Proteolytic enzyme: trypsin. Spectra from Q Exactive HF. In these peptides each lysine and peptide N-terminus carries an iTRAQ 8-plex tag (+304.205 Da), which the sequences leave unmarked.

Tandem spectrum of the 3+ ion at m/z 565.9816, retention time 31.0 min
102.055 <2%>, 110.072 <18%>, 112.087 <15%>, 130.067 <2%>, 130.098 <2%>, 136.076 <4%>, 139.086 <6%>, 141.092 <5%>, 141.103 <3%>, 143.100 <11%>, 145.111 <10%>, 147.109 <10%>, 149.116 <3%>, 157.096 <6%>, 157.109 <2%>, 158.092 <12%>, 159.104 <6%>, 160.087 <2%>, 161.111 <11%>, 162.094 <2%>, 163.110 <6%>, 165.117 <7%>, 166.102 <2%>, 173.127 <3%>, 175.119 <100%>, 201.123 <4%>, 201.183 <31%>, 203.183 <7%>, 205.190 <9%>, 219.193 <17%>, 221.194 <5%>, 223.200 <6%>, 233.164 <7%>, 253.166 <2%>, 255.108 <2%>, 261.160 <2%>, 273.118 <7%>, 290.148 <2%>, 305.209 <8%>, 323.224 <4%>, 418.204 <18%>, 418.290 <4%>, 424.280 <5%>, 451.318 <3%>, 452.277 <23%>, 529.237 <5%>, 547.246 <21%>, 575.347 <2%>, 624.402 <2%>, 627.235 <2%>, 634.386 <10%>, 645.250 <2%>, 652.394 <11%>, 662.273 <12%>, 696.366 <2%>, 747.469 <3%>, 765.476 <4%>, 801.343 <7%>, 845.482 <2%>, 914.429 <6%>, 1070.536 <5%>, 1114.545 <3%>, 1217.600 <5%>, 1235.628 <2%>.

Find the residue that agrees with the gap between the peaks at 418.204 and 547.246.
Observed difference: 129.042. Matching residue: glutamate (E). Residue mass: 129.043.

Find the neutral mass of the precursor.
Take the m/z, subtract 1.00728, multiply what remains by 3, and you get 1694.923 Da.

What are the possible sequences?
FLSLLRDEGADR - confident, 99%

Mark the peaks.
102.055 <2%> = imm(E), 110.072 <18%> = n/a, 112.087 <15%> = imm(R-NH3), 130.067 <2%> = n/a, 130.098 <2%> = n/a, 136.076 <4%> = n/a, 139.086 <6%> = n/a, 141.092 <5%> = n/a, 141.103 <3%> = n/a, 143.100 <11%> = n/a, 145.111 <10%> = n/a, 147.109 <10%> = n/a, 149.116 <3%> = n/a, 157.096 <6%> = n/a, 157.109 <2%> = y1-H2O, 158.092 <12%> = y1-NH3, 159.104 <6%> = n/a, 160.087 <2%> = n/a, 161.111 <11%> = n/a, 162.094 <2%> = n/a, 163.110 <6%> = n/a, 165.117 <7%> = n/a, 166.102 <2%> = n/a, 173.127 <3%> = int LS-CO, 175.119 <100%> = y1, 201.123 <4%> = int LS, 201.183 <31%> = n/a, 203.183 <7%> = n/a, 205.190 <9%> = n/a, 219.193 <17%> = n/a, 221.194 <5%> = n/a, 223.200 <6%> = n/a, 233.164 <7%> = n/a, 253.166 <2%> = n/a, 255.108 <2%> = n/a, 261.160 <2%> = n/a, 273.118 <7%> = y2-NH3, 290.148 <2%> = y2, 305.209 <8%> = n/a, 323.224 <4%> = n/a, 418.204 <18%> = y4, 418.290 <4%> = n/a, 424.280 <5%> = a1, 451.318 <3%> = n/a, 452.277 <23%> = b1, 529.237 <5%> = y5-H2O, 547.246 <21%> = y5, 575.347 <2%> = b7^2+, 624.402 <2%> = a3, 627.235 <2%> = n/a, 634.386 <10%> = b3-H2O, 645.250 <2%> = y6-NH3, 652.394 <11%> = b3, 662.273 <12%> = y6, 696.366 <2%> = n/a, 747.469 <3%> = b4-H2O, 765.476 <4%> = b4, 801.343 <7%> = y7-NH3, 845.482 <2%> = n/a, 914.429 <6%> = y8-NH3, 1070.536 <5%> = n/a, 1114.545 <3%> = y10-NH3, 1217.600 <5%> = n/a, 1235.628 <2%> = n/a.

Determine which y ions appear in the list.
y1, y2, y4, y5 and y6.

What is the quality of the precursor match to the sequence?
The deviation from the calculated m/z of 565.9826 is -1.7 ppm.

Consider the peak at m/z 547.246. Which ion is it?
You are looking at y5 at m/z 547.246, which corresponds to the last 5 residues (EGADR), charge 1+.

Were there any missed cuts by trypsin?
The missed-cleavage count is 1, with no cut after R6.